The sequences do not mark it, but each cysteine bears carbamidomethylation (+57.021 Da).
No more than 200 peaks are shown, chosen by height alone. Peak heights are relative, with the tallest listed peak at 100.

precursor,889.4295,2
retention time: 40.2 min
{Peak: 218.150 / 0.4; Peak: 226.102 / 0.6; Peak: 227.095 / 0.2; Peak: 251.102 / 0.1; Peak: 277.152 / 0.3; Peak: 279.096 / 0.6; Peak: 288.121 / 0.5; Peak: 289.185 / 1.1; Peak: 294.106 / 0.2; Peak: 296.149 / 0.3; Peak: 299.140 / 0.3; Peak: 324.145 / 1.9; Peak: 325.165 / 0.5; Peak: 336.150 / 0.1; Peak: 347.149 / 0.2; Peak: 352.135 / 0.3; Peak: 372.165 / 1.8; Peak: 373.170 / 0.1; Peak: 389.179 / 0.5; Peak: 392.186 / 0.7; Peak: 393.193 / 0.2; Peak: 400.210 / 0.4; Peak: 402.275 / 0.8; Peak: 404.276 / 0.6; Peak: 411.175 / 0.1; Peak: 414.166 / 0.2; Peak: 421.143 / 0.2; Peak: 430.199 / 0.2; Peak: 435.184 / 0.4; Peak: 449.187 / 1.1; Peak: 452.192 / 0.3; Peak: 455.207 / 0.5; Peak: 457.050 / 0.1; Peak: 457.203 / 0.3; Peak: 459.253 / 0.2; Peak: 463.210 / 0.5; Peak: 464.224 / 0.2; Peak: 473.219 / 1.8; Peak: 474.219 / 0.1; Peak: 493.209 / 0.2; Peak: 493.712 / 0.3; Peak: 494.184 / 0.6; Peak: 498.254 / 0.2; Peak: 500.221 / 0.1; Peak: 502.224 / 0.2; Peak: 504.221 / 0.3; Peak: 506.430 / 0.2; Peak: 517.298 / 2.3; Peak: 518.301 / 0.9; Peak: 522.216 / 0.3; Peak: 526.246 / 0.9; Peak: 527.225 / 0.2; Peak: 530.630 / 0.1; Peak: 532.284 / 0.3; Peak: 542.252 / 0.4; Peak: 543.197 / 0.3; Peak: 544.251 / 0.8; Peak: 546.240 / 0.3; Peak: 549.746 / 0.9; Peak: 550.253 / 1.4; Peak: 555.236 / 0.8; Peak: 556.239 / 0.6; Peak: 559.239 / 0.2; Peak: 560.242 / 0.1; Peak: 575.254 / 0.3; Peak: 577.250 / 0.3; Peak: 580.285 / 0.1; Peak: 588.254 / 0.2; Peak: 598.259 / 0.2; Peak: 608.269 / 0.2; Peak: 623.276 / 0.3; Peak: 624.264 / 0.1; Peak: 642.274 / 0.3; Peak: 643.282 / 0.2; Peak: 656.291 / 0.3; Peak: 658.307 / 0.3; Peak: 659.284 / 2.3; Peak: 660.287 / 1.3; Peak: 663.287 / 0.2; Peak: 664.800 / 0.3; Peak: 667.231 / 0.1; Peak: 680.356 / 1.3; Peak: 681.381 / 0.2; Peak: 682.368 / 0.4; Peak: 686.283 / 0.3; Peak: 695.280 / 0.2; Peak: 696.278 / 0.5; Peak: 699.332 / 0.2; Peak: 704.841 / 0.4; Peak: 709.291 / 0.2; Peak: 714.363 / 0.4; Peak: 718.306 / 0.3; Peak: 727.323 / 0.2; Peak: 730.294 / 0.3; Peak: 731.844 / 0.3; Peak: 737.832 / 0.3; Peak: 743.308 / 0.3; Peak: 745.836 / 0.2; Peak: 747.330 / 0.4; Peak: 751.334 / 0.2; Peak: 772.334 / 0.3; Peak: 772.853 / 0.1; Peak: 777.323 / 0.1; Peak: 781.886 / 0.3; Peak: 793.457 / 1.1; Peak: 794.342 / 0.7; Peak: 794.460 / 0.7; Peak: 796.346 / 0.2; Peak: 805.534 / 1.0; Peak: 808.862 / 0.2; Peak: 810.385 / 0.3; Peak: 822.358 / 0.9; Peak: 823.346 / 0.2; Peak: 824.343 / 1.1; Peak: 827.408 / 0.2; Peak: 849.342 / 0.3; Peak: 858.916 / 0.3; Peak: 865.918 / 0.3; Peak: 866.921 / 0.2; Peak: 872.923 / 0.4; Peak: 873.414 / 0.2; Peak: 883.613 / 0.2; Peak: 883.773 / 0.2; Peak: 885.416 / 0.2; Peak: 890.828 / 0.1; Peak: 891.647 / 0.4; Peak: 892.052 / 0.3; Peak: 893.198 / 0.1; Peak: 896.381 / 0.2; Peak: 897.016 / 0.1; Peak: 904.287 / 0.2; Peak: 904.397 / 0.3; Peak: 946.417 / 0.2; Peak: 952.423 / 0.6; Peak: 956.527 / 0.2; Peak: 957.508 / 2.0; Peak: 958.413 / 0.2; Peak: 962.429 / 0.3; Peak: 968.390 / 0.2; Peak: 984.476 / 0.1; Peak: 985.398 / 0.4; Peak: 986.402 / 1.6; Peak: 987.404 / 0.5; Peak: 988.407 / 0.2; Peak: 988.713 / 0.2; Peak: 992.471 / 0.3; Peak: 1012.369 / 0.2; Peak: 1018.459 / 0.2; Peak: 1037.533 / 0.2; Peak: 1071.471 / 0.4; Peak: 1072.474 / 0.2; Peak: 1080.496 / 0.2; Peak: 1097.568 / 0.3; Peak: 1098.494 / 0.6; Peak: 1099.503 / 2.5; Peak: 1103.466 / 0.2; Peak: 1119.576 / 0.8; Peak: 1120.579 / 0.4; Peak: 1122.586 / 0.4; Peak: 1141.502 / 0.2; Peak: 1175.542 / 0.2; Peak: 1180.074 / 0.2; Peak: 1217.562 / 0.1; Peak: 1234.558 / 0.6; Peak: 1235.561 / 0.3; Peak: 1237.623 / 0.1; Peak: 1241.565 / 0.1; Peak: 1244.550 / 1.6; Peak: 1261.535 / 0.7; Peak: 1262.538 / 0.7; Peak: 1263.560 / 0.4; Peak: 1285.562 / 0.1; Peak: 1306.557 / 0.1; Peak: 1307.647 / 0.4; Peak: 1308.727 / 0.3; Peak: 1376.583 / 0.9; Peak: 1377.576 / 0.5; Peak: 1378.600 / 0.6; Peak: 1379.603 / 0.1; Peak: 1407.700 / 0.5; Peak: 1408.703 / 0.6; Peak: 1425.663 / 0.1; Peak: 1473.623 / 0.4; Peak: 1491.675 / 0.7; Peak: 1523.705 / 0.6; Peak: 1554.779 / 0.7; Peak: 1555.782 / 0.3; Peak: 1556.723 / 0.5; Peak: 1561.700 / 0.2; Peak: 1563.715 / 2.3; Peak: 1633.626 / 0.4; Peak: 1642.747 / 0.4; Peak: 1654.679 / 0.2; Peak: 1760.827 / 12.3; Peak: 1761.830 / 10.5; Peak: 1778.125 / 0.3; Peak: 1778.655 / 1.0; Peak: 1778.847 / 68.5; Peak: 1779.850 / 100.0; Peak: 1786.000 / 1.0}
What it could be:
1) HSFTADYYLYDIAAK (prob. 0.90)
Molecular formula: C84H116N18O25
Calculated monoisotopic mass: 1776.8359 Da
Precursor error: +4.8 ppm
Cleavages seen: 11 of 14
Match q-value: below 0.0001
Species: Flavobacterium johnsoniae
Neutral mass: 1776.844 Da
Residues the ladder does not order: H1-F3, A14-K15
Marked peaks:
m/z 218.150: y2
m/z 289.185: y3
m/z 372.165: b3
m/z 373.170: b3 13C
m/z 402.275: y4
m/z 455.207: b4-H2O
m/z 473.219: b4
m/z 474.219: b4 13C
m/z 493.209: b8++
m/z 517.298: y5
m/z 518.301: y5 13C
m/z 526.246: b5-H2O
m/z 544.251: b5
m/z 549.746: b9++
m/z 659.284: b6
m/z 660.287: b6 13C
m/z 680.356: y6
m/z 793.457: y7
m/z 794.342: a7
m/z 794.460: y7 13C
m/z 822.358: b7
m/z 956.527: y8
m/z 985.398: b8
m/z 1080.496: b9-H2O
m/z 1098.494: b9
m/z 1119.576: y9
m/z 1120.579: y9 13C
m/z 1217.562: y10-NH3
m/z 1261.535: b10
m/z 1262.538: b10 13C
m/z 1376.583: b11
m/z 1377.576: b11 13C

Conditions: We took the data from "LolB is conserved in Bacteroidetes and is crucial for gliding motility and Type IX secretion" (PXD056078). The sample originates from Flavobacterium johnsoniae. The digestion used trypsin. Tandem mass spectra were obtained on timsTOF Pro.